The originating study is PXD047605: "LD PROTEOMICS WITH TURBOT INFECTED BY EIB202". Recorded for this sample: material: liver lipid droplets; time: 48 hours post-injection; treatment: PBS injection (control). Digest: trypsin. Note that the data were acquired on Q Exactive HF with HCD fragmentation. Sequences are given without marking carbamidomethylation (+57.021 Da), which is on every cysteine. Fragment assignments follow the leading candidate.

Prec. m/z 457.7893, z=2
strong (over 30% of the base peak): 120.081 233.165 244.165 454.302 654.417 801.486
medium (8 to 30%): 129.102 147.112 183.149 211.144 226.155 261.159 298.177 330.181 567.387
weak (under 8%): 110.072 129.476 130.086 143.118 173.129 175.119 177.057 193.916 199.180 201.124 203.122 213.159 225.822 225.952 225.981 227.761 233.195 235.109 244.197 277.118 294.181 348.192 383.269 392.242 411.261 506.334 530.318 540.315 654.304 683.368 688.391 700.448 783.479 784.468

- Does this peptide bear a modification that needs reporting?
  No modification to report.

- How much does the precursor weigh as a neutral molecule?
  Applying (m/z − 1.00728) × 2 yields 913.564 Da.

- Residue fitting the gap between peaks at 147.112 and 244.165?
  The gap equals 97.053 and corresponds to proline (P), which has a residue mass of 97.053.

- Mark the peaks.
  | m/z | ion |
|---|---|
| 147.112 | y1 +K |
| 244.165 | y2 +P |
| 454.302 | y4 +PL |
| 567.387 | y5 +I |
| 654.417 | y6 +S |
| 801.486 | y7 +F |
| 261.159 | b2 +LF |
| 348.192 | b3 +S |
| 129.102 | y1-H2O |
| 130.086 | y1-NH3 |
| 226.155 | y2-H2O |
| 783.479 | y7-H2O |
| 784.468 | y7-NH3 |
| 392.242 | y7-H2O(2+) |
| 330.181 | b3-H2O |
| 540.315 | b5-H2O |
| 233.165 | a2 |
| 173.129 | int SI-CO |
| 183.149 | int IP-CO |
| 201.124 | int SI |
| 211.144 | int IP |
| 235.109 | int FS |
| 298.177 | int SIP |
| 411.261 | int SIPL |
| 120.081 | imm(F) |

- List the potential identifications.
  LFSIPLPK 99%